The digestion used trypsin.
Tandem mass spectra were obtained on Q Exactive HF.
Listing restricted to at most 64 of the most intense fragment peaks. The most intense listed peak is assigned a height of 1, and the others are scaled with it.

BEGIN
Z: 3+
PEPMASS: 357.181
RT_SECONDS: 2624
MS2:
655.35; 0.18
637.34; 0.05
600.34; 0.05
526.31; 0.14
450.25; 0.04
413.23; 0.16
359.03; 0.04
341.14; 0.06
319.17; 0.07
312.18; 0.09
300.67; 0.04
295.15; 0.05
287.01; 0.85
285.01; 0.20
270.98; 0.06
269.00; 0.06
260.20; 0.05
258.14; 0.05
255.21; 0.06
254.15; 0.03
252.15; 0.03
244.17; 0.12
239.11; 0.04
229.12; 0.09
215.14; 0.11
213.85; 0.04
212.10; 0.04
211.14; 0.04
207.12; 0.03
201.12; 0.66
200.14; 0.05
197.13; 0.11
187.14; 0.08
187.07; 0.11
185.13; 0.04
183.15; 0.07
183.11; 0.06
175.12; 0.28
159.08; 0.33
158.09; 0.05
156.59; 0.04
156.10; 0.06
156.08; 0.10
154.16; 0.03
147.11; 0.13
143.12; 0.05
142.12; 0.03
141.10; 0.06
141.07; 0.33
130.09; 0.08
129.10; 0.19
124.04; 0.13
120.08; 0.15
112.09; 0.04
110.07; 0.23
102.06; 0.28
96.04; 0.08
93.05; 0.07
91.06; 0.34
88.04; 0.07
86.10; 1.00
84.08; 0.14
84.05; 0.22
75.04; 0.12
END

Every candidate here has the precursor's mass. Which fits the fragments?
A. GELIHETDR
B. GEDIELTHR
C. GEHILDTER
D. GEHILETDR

Candidate B: GEDIELTHR.

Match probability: 0.99
Identified fragments:
m/z 175.12: y1
m/z 312.18: y2
m/z 156.59: y2++
m/z 413.23: y3
m/z 207.12: y3++
m/z 526.31: y4
m/z 655.35: y5
m/z 187.07: b2
m/z 158.09: y1-NH3
m/z 295.15: y2-NH3
m/z 637.34: y5-H2O
m/z 319.17: y5-H2O++
m/z 159.08: a2
m/z 84.05: E-H2O immonium
m/z 86.10: L/I immonium
m/z 88.04: D immonium
m/z 102.06: E immonium
m/z 110.07: H immonium
m/z 112.09: R-NH3 immonium